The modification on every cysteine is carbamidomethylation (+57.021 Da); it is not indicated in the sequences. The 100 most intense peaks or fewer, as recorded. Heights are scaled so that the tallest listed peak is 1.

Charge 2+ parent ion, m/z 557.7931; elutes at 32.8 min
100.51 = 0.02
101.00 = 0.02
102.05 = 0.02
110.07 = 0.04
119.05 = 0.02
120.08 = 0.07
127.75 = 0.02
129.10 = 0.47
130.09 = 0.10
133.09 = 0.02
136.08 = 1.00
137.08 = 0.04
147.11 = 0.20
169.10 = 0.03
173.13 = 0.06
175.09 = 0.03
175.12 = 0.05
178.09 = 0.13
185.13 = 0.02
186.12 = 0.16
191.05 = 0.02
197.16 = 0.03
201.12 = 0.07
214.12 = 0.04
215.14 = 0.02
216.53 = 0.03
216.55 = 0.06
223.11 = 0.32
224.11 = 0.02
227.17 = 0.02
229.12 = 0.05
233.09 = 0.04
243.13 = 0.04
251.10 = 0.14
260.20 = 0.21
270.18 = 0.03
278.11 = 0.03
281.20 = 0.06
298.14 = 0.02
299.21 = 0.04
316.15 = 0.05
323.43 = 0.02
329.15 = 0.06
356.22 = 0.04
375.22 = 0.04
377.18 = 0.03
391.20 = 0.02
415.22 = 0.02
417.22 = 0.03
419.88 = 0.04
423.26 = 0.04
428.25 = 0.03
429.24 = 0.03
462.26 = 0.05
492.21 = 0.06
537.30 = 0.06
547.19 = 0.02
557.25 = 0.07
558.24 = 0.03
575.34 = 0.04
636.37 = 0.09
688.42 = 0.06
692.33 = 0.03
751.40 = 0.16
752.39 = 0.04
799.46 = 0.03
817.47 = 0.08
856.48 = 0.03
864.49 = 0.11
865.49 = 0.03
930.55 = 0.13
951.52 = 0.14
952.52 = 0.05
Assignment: YSLDVNYIK (0.99)
Mods: none; Molecular formula: C52H79N11O16; Calculated mass: 1113.5706 Da; Matched intensity: 70%; Protein's organism: Anncaliia algerae; Precursor neutral mass: 1113.572 Da
Peak identities: imm. Y 136.08, y1-18 129.10, a2 223.11, y2 260.20, y1 147.11, int(VN-28) 186.12, y6 751.40, y8 951.52, b2 251.10, y7 864.49, y1-17 130.09, y5 636.37, int(SL) 201.12, int(DVNY) 492.21, y4 537.30, int(SL-28) 173.13, int(DVN) 329.15, int(LD) 229.12, int(SLD) 316.15, y8+i 952.52, imm. Y+i 137.08, b2-18 233.09, int(VN) 214.12, y3 423.26, int(NY) 278.11, b6 692.33, int(VNY) 377.18, y7+i 865.49, int(SLD-18) 298.14, a2+i 224.11, int(NYI) 391.20, int(SLDV) 415.22

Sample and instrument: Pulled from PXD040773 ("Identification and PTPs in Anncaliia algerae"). Taxon: Anncaliia algerae. The study sought new polar tube proteins of the microsporidian Anncaliia algerae. Polar tubes were purified from germinated spores, and their proteins were extracted in three ways (total extract, SDS extract, and sequential SDS then DTT extract) and identified by LC-MS/MS. Experimental condition: material: purified polar tubes from germinated spores; extract: 2.5% SDS extract. The protease here was trypsin. The measurements used Q Exactive HF as the mass spectrometer and HCD for fragmentation.